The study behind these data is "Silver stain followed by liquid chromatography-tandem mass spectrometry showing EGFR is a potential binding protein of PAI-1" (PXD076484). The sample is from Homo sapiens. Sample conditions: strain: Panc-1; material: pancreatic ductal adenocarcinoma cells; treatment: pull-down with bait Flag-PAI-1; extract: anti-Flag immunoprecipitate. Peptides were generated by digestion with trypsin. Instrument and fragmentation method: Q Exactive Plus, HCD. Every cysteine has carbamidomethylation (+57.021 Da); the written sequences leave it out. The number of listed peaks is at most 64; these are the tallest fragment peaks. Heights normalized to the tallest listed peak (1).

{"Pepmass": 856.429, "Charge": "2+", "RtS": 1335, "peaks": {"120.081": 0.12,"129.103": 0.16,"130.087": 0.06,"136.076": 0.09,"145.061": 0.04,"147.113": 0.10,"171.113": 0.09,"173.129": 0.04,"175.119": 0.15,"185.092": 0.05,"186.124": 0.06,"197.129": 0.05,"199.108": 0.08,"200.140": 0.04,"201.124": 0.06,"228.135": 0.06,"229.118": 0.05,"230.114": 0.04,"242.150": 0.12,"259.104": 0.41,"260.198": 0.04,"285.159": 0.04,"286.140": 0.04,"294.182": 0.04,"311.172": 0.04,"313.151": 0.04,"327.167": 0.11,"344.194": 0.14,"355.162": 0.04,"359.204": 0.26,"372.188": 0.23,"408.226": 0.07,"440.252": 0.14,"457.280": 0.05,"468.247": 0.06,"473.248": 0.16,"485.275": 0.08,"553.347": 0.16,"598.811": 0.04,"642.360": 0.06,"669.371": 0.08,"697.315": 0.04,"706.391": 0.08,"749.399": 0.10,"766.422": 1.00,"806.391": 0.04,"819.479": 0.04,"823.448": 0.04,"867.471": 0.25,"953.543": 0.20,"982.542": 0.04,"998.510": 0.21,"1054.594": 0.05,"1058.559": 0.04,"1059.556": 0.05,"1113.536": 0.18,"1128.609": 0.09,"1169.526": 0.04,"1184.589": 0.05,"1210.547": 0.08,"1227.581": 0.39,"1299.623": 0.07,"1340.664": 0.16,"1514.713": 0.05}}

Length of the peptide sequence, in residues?
Length: 16 residues.

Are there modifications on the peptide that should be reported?
No modifications to list.

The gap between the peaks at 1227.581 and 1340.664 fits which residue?
The two peaks differ by 113.083; this matches leucine or isoleucine (L/I), residue mass 113.084.

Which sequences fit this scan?
SGNLLNDMTPPVNPSR
ID confidence: 99%
Next best: none found

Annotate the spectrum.
y1 (175.12), y3 (359.20), y4 (473.25), y6 (669.37), y7 (766.42), y8 (867.47), y9 (998.51), y10 (1113.54), y11 (1227.58), y12 (1340.66), b2 (145.06), b3 (259.10), b4 (372.19), b5 (485.28), y7-NH3 (749.40), y11-NH3 (1210.55), b4-NH3 (355.16), b5-NH3 (468.25), b7-NH3 (697.32), a4 (344.19), a5 (457.28), int. TP-CO (171.11), int. PS (185.09), int. PV (197.13), int. TP (199.11), int. NL-CO (200.14), int. NL (228.14), int. PPV (294.18), int. PVN (311.17), int. PPVN (408.23)